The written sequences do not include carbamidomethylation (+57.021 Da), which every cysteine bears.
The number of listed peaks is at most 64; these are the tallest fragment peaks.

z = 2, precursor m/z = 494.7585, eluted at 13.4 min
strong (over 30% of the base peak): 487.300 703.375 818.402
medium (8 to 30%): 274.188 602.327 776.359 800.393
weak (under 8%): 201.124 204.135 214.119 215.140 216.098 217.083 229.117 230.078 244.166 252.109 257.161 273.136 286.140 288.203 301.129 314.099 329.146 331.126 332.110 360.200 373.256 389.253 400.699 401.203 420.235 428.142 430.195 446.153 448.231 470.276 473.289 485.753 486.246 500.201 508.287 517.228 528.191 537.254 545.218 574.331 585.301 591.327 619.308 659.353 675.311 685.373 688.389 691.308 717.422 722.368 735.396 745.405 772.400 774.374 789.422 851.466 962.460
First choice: GIDTDNVVR
How sure: almost certain
Precursor mass error: +4.0 ppm
Backbone bonds with an ion: 6 of 8
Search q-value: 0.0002
Protein: Uncharacterized protein LOC113510482 (LOC113510482, A0A6J1WG68)
Residues whose order the peaks leave open: G1-I2, V8-R9
Ions assigned: 274.188 y2, 373.256 y3, 487.300 y4, 602.327 y5, 703.375 y6, 818.402 y7, 286.140 b3, 257.161 y2-NH3, 470.276 y4-NH3, 585.301 y5-NH3, 800.393 y7-H2O, 400.699 y7-H2O++, 485.753 prec-H2O++, 486.246 prec-NH3++, 201.124 int. ID-CO, 214.119 int. NV, 217.083 int. DT, 229.117 int. ID, 230.078 int. DN, 314.099 int. DTD-H2O, 329.146 int. DNV, 331.126 int. TDN, 332.110 int. DTD, 430.195 int. TDNV, 446.153 int. DTDN, 401.203 y7-H2O++ iso1

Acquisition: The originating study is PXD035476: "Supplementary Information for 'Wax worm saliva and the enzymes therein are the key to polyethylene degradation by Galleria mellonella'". The sample originates from Galleria mellonella. Sample conditions: material: saliva; time: larva; medium: beeswax. Peptides were generated by digestion with trypsin. Spectra from Q Exactive HF.